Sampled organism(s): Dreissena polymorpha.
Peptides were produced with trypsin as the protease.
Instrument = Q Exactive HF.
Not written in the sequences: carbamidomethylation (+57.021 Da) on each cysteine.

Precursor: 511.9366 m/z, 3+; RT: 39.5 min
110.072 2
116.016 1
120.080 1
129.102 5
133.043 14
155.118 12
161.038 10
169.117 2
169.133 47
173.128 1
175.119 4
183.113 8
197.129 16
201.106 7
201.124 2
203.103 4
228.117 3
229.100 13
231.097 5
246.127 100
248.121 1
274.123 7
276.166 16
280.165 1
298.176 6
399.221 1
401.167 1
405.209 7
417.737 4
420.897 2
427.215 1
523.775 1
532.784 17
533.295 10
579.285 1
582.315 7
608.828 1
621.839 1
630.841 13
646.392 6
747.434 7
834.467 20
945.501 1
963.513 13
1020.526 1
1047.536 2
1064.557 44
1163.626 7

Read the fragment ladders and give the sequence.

For the precursor at m/z 511.9366 in charge state 3+, the neutral mass is 1532.788 Da.

y series (read from the C-terminus; start 19.018, water plus a proton):
y1 175.119: +156.101 = R
y2 276.166: +101.047 = T
y3 405.209: +129.043 = E
y5 646.392: +241.183 = possibly K + L/I (order not shown)
y6 747.434: +101.042 = T
y7 834.467: +87.033 = S
y8 963.513: +129.046 = E
y9 1064.557: +101.044 = T
y10 1163.626: +99.069 = V
What is left from the last y ion to MH+: 370.17 = residues not identified by this step

These steps get as far as [370.17]VTEST[241.183]ETR, leaving the gaps open.

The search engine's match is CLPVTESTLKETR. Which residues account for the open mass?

C(+57.02)LP weighs 370.167, for the gap of 370.17.
LK weighs 241.179, for the gap of 241.183.
Calculated mass 1532.787 Da; observed 1532.788 Da.

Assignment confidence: very high
Fragment matches: 133.04 -> a1, 169.13 -> int(PV-CO), 173.13 -> int(VT-CO), 175.12 -> y1, 183.11 -> int(VT-H2O), 197.13 -> int(PV), 201.12 -> int(VT), 203.10 -> int(TE-CO), 231.10 -> int(TE), 246.13 -> a2, 274.12 -> b2, 276.17 -> y2, 280.17 -> int(PVT-H2O), 298.18 -> int(PVT), 405.21 -> y3, 417.74 -> y7^2+, 420.90 -> y11^3+, 427.22 -> int(PVTE), 523.78 -> y9-H2O^2+, 532.78 -> y9^2+, 582.32 -> y10^2+, 621.84 -> y11-H2O^2+, 630.84 -> y11^2+, 646.39 -> y5, 747.43 -> y6, 834.47 -> y7, 945.50 -> y8-H2O, 963.51 -> y8, 1047.54 -> y9-NH3, 1064.56 -> y9, 1163.63 -> y10